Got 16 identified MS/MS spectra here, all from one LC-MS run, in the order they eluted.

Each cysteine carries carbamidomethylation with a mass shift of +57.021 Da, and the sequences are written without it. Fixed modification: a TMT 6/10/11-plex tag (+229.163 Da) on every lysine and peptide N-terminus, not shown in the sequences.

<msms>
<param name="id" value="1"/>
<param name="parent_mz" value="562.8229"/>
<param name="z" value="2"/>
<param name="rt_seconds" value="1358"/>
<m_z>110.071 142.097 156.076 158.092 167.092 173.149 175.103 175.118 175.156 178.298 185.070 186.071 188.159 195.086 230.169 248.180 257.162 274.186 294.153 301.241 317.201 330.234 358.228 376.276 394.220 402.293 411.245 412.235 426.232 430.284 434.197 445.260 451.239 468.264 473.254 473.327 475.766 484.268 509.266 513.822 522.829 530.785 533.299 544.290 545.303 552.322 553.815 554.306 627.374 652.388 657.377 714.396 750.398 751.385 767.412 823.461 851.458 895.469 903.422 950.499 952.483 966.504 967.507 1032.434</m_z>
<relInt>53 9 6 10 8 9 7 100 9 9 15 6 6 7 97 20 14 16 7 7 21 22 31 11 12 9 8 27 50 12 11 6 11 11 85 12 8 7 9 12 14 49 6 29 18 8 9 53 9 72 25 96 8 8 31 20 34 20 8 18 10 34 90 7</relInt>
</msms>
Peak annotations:
175.118  y1 +R
274.186  y2 +V
411.245  y3 +H
468.264  y4 +G
652.388  y6 +AL
767.412  y7 +D
358.228  b1 +Q
473.254  b2 +D
544.290  b3 +A
657.377  b4 +L
714.396  b5 +G
851.458  b6 +H
426.232  b6 2+
475.766  b7 2+ +V
158.092  y1-NH3
257.162  y2-NH3
394.220  y3-NH3
451.239  y4-NH3
330.234  a1
445.260  a2
823.461  a6
553.815  precursor-H2O 2+
554.306  precursor-NH3 2+
167.092  int. GH-CO
195.086  int. GH
294.153  int. GHV
110.071  imm. H
230.169  tag ion
ID: QDALGHVR
Confidence: near certain
Protein's organism: Mus musculus
Measured neutral mass: 1123.631 Da

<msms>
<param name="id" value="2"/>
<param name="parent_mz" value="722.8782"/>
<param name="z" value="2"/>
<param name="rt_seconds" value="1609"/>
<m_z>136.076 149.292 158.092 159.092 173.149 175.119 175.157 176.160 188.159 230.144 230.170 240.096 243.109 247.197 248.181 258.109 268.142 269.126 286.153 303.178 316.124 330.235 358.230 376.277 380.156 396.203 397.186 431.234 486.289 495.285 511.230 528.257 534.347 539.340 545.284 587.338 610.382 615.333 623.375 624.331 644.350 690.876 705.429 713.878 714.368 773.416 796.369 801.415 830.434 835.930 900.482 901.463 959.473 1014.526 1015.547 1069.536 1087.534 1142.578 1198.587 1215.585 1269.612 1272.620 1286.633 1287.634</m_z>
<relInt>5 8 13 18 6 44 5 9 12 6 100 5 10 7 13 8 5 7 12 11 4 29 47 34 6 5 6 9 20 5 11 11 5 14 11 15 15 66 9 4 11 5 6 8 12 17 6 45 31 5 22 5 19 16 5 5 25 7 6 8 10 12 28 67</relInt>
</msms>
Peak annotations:
175.119  y1 +R
303.178  y2 +Q
431.234  y3 +Q
545.284  y4 +N
644.350  y5 +V
830.434  y6 +W
959.473  y7 +E
1087.534  y8 +Q
358.230  b1 +Q
486.289  b2 +Q
615.333  b3 +E
801.415  b4 +W
900.482  b5 +V
1014.526  b6 +N
1142.578  b7 +Q
158.092  y1-NH3
286.153  y2-NH3
528.257  y4-NH3
1069.536  y8-H2O
330.235  a1
587.338  a3
773.416  a4
713.878  precursor-H2O 2+
714.368  precursor-NH3 2+
243.109  int. NQ
258.109  int. QE
159.092  imm. W
230.170  tag ion
ID: QQEWVNQQR
Confidence: near certain
Measured neutral mass: 1443.742 Da

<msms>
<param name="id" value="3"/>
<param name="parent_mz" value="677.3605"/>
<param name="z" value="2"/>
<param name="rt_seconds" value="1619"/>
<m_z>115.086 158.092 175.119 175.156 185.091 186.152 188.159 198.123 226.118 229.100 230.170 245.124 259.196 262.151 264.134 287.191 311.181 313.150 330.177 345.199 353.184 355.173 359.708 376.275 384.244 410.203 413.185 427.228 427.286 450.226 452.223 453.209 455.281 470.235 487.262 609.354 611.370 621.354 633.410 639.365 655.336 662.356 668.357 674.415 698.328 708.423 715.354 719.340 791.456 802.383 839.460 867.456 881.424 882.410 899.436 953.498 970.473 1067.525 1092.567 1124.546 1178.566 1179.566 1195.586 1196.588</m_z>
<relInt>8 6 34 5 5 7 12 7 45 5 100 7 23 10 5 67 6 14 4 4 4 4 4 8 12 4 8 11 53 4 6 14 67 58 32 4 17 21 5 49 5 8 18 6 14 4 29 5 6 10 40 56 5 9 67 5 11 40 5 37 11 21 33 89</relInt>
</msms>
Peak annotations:
175.119  y1 +R
262.151  y2 +S
487.262  y4 +PQ
715.354  y6 +PM
802.383  y7 +S
899.436  y8 +P
450.226  y8 2+
970.473  y9 +A
1067.525  y10 +P
287.191  b1 +G
384.244  b2 +P
455.281  b3 +A
639.365  b5 +PS
867.456  b7 +PM
1092.567  b9 +PQ
158.092  y1-NH3
245.124  y2-NH3
470.235  y4-NH3
698.328  y6-NH3
881.424  y8-H2O
882.410  y8-NH3
621.354  b5-H2O
259.196  a1
427.286  a3
611.370  a5
839.460  a7
668.357  precursor-H2O 2+
185.091  int. PS
198.123  int. PQ-CO
226.118  int. PQ
229.100  int. PM
313.150  int. PQS
353.184  int. PAPS
413.185  int. PSPM
230.170  tag ion
ID: GPAPSPMPQSR
Confidence: near certain
Protein's organism: Mus musculus
Measured neutral mass: 1352.706 Da

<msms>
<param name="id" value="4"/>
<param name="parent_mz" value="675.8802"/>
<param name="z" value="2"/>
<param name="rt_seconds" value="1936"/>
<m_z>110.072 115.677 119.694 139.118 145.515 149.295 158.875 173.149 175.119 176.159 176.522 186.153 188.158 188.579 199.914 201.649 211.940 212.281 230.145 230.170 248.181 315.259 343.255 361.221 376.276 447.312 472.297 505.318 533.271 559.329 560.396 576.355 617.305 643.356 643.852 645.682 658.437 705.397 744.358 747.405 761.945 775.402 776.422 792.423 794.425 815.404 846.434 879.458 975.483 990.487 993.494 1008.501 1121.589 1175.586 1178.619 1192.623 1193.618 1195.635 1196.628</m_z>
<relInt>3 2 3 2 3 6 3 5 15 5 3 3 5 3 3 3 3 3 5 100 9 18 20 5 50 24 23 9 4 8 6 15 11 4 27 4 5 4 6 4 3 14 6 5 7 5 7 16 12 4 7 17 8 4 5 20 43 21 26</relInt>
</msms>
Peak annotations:
376.276  y1 +K
505.318  y2 +E
576.355  y3 +A
705.397  y4 +E
792.423  y5 +S
879.458  y6 +S
1008.501  y7 +E
343.255  b1 +L
472.297  b2 +E
559.329  b3 +S
775.402  b5 +SE
846.434  b6 +A
975.483  b7 +E
990.487  y7-H2O
315.259  a1
747.405  a5
230.170  tag ion
ID: LESSEAEK
Confidence: near certain
Protein's organism: Mus musculus
Measured neutral mass: 1349.746 Da

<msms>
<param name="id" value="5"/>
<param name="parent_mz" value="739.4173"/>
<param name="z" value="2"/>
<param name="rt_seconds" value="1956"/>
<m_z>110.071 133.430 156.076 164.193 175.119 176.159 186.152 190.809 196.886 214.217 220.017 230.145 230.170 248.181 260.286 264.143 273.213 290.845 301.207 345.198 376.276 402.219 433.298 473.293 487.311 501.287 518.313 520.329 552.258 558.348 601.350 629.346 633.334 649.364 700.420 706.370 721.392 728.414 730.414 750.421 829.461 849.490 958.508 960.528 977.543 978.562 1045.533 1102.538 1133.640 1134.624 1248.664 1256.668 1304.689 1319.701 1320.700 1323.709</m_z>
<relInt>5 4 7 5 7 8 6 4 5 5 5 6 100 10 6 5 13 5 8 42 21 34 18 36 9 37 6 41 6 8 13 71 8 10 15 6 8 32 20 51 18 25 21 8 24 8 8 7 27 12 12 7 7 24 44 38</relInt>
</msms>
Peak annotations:
376.276  y1 +K
433.298  y2 +G
520.329  y3 +S
750.421  y5 +TE
849.490  y6 +V
977.543  y7 +Q
1133.640  y9 +GV
345.198  b1 +D
402.219  b2 +G
501.287  b3 +V
629.346  b4 +Q
728.414  b5 +V
829.461  b6 +T
958.508  b7 +E
1045.533  b8 +S
960.528  y7-NH3
473.293  a3
601.350  a4
700.420  a5
730.414  precursor-H2O 2+
230.170  tag ion
ID: DGVQVTESGK
Confidence: near certain
Measured neutral mass: 1476.820 Da

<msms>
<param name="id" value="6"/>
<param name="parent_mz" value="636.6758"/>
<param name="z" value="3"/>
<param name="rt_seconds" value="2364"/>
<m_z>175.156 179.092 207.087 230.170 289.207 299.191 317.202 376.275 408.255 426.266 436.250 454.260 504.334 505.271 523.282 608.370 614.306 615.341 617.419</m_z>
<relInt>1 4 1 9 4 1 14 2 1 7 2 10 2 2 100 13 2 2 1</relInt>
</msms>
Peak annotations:
376.275  y1 +K
504.334  y2 +Q
617.419  y3 +L
615.341  precursor-CH4SO 3+
230.170  tag ion
ID: RIEEM(+15.99)EEELQK
Confidence: very likely
Protein's organism: Mus musculus
Measured neutral mass: 1907.006 Da

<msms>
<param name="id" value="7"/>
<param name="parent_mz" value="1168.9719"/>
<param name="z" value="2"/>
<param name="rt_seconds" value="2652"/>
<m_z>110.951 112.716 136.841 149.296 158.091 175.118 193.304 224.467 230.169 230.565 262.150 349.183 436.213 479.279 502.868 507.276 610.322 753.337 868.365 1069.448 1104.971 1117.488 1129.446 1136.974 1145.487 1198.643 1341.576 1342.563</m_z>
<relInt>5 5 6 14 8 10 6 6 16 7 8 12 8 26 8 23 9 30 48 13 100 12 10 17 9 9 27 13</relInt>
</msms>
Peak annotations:
175.118  y1 +R
262.150  y2 +S
349.183  y3 +S
436.213  y4 +S
507.276  b3 +GGY
753.337  b5 +MD
868.365  b6 +D
1145.487  b9 +GGY
158.091  y1-NH3
479.279  a3
1136.974  precursor-CH4SO 2+
230.169  tag ion
ID: GGYMDDGGYSM(+15.99)NFNM(+15.99)SSSR
Confidence: very likely
Measured neutral mass: 2335.929 Da

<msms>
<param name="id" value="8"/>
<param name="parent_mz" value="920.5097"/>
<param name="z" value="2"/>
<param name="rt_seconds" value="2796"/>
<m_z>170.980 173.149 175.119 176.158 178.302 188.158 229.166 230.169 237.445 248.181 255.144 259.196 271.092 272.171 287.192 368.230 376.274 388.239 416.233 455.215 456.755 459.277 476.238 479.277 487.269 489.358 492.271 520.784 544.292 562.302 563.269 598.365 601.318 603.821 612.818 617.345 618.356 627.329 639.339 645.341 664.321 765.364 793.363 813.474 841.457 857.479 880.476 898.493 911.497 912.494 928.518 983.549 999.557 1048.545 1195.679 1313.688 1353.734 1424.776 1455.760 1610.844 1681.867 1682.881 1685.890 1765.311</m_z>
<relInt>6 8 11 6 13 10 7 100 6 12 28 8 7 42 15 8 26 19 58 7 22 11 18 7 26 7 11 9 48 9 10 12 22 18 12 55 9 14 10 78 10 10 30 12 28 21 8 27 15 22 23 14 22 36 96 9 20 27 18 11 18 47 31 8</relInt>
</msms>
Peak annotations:
175.119  y1 +R
272.171  y2 +P
598.365  y6
857.479  y9 +GTT
928.518  y10 +A
999.557  y11 +A
1195.679  y13 +PV
1353.734  y15 +GT
1424.776  y16 +A
287.192  b1 +G
416.233  b2 +E
487.269  b3 +A
544.292  b4 +G
645.341  b5 +T
841.457  b7 +PV
912.494  b8 +A
1313.688  b13
1455.760  b15 +AA
255.144  y2-NH3
368.230  y3-NH3
627.329  b5-H2O
259.196  a1
388.239  a2
459.277  a3
617.345  a5
911.497  precursor-H2O 2+
230.169  tag ion
ID: GEAGTPVAAGTTAAAIPR
Confidence: near certain
Measured neutral mass: 1839.005 Da

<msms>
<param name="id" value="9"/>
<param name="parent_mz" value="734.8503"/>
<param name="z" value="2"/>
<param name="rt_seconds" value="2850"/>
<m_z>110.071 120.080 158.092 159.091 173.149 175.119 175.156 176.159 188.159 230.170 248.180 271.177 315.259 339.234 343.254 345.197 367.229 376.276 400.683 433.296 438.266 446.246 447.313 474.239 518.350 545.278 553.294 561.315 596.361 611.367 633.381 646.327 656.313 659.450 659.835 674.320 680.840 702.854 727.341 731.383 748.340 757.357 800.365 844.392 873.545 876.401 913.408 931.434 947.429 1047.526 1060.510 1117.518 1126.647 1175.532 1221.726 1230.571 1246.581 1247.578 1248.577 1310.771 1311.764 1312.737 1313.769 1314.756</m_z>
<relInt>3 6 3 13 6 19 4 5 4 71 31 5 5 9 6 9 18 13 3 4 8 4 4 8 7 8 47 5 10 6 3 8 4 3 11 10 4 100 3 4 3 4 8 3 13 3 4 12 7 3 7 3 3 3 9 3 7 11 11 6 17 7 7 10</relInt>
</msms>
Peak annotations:
175.119  y1 +R
561.315  y4 +SWL
345.197  b1 +D
474.239  b2 +E
545.278  b3 +A
674.320  b4 +E
158.092  y1-NH3
271.177  y2-NH3
731.383  y6-CH4SO
1060.510  y9-CH4SO
656.313  b4-H2O
757.357  b5-CH4SO
844.392  b6-CH4SO
446.246  a2
646.327  a4
702.854  precursor-CH4SO 2+
159.091  imm. W
230.170  tag ion
ID: DEAEM(+15.99)SSWLR
Confidence: very likely
Measured neutral mass: 1467.686 Da

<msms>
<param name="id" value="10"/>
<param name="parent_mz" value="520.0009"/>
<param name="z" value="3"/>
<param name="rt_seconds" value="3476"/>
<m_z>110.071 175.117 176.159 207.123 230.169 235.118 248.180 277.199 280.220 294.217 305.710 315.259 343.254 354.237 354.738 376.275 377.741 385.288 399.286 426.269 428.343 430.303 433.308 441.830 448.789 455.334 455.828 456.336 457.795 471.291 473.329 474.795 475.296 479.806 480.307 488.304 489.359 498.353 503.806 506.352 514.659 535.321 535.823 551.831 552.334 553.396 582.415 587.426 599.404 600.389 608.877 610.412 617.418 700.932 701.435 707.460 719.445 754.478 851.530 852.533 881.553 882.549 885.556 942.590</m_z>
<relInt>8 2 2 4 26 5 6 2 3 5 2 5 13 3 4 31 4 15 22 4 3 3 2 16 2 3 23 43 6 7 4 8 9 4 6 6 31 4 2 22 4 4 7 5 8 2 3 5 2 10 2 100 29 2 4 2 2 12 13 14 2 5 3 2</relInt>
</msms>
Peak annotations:
376.275  y1 +K
489.359  y2 +L
617.418  y3 +Q
754.478  y4 +H
377.741  y4 2+
851.530  y5 +P
426.269  y5 2+
474.795  y6 2+ +P
551.831  y8 2+ +PG
343.254  b1 +L
456.336  b2 +L
553.396  b3 +P
610.412  b4 +G
707.460  b5 +P
471.291  b7 2+ +PH
535.321  b8 2+ +Q
599.404  y3-H2O
600.389  y3-NH3
315.259  a1
428.343  a2
582.415  a4
207.123  int. PH-CO
235.118  int. PH
110.071  imm. H
230.169  tag ion
475.296  y6 2+ isotope
852.533  y5 isotope
ID: LLPGPPHQLK
Confidence: near certain
Protein's organism: Mus musculus
Measured neutral mass: 1556.981 Da

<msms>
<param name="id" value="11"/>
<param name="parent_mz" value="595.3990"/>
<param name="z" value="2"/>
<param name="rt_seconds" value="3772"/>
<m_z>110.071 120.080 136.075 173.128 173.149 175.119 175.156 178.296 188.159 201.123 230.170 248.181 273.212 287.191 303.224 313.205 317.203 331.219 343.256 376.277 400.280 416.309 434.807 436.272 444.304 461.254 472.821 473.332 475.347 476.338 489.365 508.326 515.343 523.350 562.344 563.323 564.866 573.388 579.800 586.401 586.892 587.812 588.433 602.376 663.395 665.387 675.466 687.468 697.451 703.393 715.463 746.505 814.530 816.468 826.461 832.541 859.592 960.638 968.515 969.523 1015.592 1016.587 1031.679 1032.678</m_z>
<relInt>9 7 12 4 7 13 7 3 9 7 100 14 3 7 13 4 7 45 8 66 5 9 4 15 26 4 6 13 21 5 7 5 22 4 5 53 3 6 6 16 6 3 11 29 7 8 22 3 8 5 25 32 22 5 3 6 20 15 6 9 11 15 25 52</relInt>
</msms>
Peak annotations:
376.277  y1 +K
475.347  y2 +V
588.433  y3 +L
675.466  y4 +S
746.505  y5 +A
859.592  y6 +I
331.219  b1 +T
444.304  b2 +I
515.343  b3 +A
602.376  b4 +S
715.463  b5 +L
814.530  b6 +V
697.451  b5-H2O
303.224  a1
416.309  a2
687.468  a5
586.401  precursor-H2O 2+
586.892  precursor-NH3 2+
173.128  int. SL-CO
201.123  int. SL
230.170  tag ion
ID: TIASLVK
Confidence: near certain
Measured neutral mass: 1188.783 Da

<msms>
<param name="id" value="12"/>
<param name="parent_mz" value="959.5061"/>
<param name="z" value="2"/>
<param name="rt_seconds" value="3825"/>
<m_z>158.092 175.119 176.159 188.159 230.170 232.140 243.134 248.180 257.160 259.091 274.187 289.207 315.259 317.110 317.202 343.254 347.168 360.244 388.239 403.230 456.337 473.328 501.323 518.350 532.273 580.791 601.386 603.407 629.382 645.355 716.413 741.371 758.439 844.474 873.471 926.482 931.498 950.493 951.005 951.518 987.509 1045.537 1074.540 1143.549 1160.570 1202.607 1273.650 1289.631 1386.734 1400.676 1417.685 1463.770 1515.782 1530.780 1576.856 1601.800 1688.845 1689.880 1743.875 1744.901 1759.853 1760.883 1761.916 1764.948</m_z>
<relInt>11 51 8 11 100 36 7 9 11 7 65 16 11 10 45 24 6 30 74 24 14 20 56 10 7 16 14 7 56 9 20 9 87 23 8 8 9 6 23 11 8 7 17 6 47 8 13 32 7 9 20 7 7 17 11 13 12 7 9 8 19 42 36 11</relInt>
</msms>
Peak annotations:
175.119  y1 +R
274.187  y2 +V
403.230  y3 +E
532.273  y4 +E
645.355  y5 +L
758.439  y6 +L
873.471  y7 +D
987.509  y8 +N
1074.540  y9 +S
1202.607  y10 +Q
1289.631  y11 +S
1417.685  y12 +Q
1530.780  y13 +L
1601.800  y14 +A
317.202  b1 +S
388.239  b2 +A
501.323  b3 +L
629.382  b4 +Q
716.413  b5 +S
844.474  b6 +Q
931.498  b7 +S
1045.537  b8 +N
1160.570  b9 +D
1273.650  b10 +L
1386.734  b11 +L
1515.782  b12 +E
1743.875  b14 +EV
158.092  y1-NH3
257.160  y2-NH3
1400.676  y12-NH3
1143.549  b9-NH3
289.207  a1
360.244  a2
473.328  a3
601.386  a4
950.493  precursor-H2O 2+
951.005  precursor-NH3 2+
243.134  int. LE
259.091  int. EE
317.110  int. SND
230.170  tag ion
ID: SALQSQSNDLLEEVR
Confidence: near certain
Protein's organism: Mus musculus
Measured neutral mass: 1916.998 Da

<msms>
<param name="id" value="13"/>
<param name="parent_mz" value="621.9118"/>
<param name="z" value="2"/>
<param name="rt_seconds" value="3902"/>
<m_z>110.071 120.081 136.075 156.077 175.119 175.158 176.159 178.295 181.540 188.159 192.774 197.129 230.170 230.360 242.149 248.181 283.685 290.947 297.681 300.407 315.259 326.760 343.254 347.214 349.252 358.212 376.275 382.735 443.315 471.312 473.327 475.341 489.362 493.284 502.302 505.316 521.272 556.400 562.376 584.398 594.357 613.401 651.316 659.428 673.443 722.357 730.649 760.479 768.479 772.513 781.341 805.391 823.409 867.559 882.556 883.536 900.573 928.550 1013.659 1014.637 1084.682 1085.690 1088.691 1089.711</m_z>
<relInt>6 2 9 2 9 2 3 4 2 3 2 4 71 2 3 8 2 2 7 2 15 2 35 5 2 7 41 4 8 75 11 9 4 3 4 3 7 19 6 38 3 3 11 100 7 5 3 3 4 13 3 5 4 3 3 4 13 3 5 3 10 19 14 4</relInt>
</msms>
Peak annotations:
376.275  y1 +K
475.341  y2 +V
562.376  y3 +S
659.428  y4 +P
772.513  y5 +I
900.573  y6 +Q
343.254  b1 +L
471.312  b2 +Q
584.398  b3 +I
768.479  b5 +PS
867.559  b6 +V
882.556  y6-H2O
883.536  y6-NH3
315.259  a1
443.315  a2
556.400  a3
613.401  precursor-NH3 2+
242.149  int. QI
230.170  tag ion
ID: LQIPSVK
Confidence: near certain
Measured neutral mass: 1241.809 Da

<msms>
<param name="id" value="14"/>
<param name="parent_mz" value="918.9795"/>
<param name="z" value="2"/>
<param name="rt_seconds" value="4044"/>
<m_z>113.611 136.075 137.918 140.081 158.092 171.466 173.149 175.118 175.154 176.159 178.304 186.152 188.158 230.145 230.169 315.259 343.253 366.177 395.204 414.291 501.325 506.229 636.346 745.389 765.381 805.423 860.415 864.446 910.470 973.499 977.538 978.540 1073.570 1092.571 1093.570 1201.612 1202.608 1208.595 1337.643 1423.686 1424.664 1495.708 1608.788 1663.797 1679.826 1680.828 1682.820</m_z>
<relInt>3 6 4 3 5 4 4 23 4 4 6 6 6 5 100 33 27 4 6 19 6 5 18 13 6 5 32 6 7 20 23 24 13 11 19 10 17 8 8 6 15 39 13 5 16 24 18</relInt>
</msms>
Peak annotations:
175.118  y1 +R
395.204  y3 +GY
636.346  y5 +IQ
765.381  y6 +E
864.446  y7 +V
977.538  y8 +L
1092.571  y9 +D
1423.686  y12 +SED
343.253  b1 +I
414.291  b2 +A
501.325  b3 +S
745.389  b5 +ED
860.415  b6 +D
973.499  b7 +L
1201.612  b9 +VE
158.092  y1-NH3
506.229  y4-NH3
315.259  a1
910.470  precursor-NH3 2+
136.075  imm. Y
230.169  tag ion
978.540  y8 isotope
ID: IASEDDLVEIQGYR
Confidence: near certain
Protein's organism: Mus musculus
Measured neutral mass: 1835.944 Da

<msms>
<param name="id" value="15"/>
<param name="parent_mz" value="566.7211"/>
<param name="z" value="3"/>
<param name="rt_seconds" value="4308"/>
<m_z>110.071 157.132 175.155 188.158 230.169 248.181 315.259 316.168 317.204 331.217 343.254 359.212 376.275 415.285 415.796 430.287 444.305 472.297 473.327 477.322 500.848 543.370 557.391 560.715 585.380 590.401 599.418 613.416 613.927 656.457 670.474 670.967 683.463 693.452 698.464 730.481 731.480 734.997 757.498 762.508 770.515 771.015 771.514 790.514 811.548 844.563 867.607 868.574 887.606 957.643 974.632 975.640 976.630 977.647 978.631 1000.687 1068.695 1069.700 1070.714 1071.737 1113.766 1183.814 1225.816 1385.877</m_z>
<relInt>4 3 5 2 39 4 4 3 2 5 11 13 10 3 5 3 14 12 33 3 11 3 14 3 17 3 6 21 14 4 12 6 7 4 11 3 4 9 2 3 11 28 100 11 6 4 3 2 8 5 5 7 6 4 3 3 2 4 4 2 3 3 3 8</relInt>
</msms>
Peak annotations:
376.275  y1 +K
473.327  y2 +P
415.796  y3 2+ +K
887.606  y4 +G
444.305  y4 2+
1000.687  y5 +L
500.848  y5 2+
1113.766  y6 +L
557.391  y6 2+
613.927  y7 2+ +I
670.474  y8 2+ +L
359.212  b1 +E
472.297  b2 +L
585.380  b3 +I
698.464  b4 +L
811.548  b5 +L
868.574  b6 +G
1225.816  b7 +K
613.416  b7 2+
331.217  a1
560.715  precursor-H2O 3+
230.169  tag ion
ID: ELILLGKPK
Confidence: near certain
Protein's organism: Mus musculus
Measured neutral mass: 1697.141 Da

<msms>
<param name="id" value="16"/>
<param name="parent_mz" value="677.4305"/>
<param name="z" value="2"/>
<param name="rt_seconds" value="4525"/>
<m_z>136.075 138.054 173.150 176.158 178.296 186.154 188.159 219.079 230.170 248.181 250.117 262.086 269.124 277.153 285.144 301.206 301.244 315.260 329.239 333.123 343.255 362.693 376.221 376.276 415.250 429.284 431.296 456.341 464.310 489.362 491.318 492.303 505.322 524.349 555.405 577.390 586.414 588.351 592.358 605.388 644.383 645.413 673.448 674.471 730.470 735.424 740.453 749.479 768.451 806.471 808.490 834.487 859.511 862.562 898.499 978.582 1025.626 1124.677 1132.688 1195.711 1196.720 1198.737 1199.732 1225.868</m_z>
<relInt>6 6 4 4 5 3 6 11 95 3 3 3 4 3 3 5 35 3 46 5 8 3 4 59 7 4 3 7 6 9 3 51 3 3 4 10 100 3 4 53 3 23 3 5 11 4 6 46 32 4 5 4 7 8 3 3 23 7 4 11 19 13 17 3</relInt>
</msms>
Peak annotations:
376.276  y1 +K
489.362  y2 +L
586.414  y3 +P
749.479  y4 +Y
862.562  y5 +I
1025.626  y6 +Y
329.239  b1 +V
492.303  b2 +Y
605.388  b3 +I
768.451  b4 +Y
978.582  b6 +PL
301.244  a1
464.310  a2
577.390  a3
740.453  a4
277.153  int. YI
136.075  imm. Y
230.170  tag ion
ID: VYIYPLK
Confidence: near certain
Protein's organism: Mus musculus
Measured neutral mass: 1352.846 Da

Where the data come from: The study covers Homo sapiens and Mus musculus. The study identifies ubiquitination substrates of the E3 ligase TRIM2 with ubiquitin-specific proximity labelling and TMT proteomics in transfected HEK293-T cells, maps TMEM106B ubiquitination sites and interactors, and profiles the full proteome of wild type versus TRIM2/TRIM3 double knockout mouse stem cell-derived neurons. Experimental condition: method: TMT isobaric labelling, high pH reversed-phase fractionation, nanoLC-MS/MS DDA; fraction: fraction 7. Protease: trypsin. How were the ions fragmented? By HCD.